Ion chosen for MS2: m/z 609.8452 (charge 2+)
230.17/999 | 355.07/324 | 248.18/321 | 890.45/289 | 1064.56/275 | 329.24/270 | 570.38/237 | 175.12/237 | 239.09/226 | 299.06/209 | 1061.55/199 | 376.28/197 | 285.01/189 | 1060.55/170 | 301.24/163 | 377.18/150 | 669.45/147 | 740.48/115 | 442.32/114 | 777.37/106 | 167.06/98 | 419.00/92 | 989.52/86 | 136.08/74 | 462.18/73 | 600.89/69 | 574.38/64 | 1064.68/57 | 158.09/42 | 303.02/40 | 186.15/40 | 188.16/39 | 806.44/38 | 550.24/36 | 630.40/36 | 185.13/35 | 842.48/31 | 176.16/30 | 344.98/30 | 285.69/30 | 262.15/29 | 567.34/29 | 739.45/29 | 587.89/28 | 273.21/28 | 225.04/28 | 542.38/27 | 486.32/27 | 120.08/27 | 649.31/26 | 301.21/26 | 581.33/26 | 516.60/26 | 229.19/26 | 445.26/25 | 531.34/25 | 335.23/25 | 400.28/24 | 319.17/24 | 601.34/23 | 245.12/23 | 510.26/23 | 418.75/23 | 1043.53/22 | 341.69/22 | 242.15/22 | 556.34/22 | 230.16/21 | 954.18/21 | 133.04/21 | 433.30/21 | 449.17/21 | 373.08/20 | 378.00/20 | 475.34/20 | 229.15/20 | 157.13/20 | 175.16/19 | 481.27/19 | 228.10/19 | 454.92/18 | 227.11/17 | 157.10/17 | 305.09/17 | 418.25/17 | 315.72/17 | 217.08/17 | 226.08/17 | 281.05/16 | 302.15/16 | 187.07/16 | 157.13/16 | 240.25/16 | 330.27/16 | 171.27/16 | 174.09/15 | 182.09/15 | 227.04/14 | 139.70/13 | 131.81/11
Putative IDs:
1. (+229.16)-VIQVAC(+57.02)GSR	near certain
Mods: a TMT 6/10/11-plex tag on the N-terminus and carbamidomethylation on C6; Formula: C48[13C]4H92N15[15N]O15S; Precursor mass error: +0.4 ppm; Explained intensity: 42%; Bond coverage: 8 of 8; Protein: E3 ubiquitin-protein ligase HERC2 (HERC2, O95714); Stretches of unproven order: none
Fragment annotation:
- y1 +R, 175.12
- y2 +S, 262.15
- y3 +G, 319.17
- y5 +AC(+57.02), 550.24
- y6 +V, 649.31
- y7 +Q, 777.37
- y8 +I, 890.45
- b1 +(+229.16)-V, 329.24
- b2 +I, 442.32
- b3 +Q, 570.38
- b4 +V, 669.45
- b5 +A, 740.48
- y1-NH3, 158.09
- y2-NH3, 245.12
- y3-NH3, 302.15
- y4-NH3, 462.18
- a1, 301.24
- a3, 542.38
- C(+57.02)GS internal, 305.09
- imm. C(cam), 133.04
- tag ion, 230.17

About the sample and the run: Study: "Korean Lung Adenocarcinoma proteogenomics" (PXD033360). The sample under study is from Homo sapiens. Sample details: material: lung tissue; clinical group: never-smoker lung adenocarcinoma without EGFR or ALK alteration; extract: tryptic peptides, high-pH reversed-phase fraction, global proteome; fraction: 8. The protease used was trypsin. Mass spectrometer: Q Exactive. Fragmentation method: HCD.